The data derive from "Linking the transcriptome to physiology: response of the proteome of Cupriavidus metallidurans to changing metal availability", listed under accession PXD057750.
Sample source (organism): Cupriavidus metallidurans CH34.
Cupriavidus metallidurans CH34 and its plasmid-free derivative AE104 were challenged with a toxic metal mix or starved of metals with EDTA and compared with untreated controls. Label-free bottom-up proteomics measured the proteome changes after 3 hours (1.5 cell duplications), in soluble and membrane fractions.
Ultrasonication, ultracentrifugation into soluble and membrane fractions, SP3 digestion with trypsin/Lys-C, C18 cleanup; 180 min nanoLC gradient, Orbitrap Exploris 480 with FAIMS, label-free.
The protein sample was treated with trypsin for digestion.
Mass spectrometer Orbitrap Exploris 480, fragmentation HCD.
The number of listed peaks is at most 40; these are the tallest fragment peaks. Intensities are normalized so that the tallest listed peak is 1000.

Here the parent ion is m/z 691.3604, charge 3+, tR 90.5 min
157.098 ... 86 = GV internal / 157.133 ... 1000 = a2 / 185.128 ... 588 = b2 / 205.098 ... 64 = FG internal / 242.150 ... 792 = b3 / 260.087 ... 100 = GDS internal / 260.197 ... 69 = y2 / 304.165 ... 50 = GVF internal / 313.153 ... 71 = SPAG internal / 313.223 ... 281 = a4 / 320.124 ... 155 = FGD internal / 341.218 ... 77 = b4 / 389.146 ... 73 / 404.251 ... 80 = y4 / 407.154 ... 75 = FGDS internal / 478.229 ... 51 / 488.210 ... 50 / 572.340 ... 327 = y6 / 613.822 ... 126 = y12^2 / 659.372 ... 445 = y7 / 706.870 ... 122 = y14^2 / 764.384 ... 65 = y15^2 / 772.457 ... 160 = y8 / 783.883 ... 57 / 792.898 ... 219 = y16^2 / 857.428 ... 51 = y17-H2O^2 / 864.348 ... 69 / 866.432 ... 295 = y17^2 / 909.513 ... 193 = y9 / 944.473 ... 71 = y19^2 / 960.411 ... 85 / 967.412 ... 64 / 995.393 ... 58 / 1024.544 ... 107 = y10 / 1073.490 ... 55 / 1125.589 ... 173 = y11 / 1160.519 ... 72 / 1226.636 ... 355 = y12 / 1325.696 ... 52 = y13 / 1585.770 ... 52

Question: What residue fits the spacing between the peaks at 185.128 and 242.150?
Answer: The gap is 57.022, which matches glycine (G), residue mass 57.021.

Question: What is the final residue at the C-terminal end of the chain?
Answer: Lysine, K.

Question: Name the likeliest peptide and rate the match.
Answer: ALGVFGDSVTTDHISPAGSIK [99%]

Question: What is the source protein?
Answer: Aconitate hydratase (acnA2, Q1LKF7), residues 666 to 686.

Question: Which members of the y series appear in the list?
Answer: y2, y4, y6, y7, y8, y9, y10, y11, y12, y13, y14, y15, y16, y17 and y19.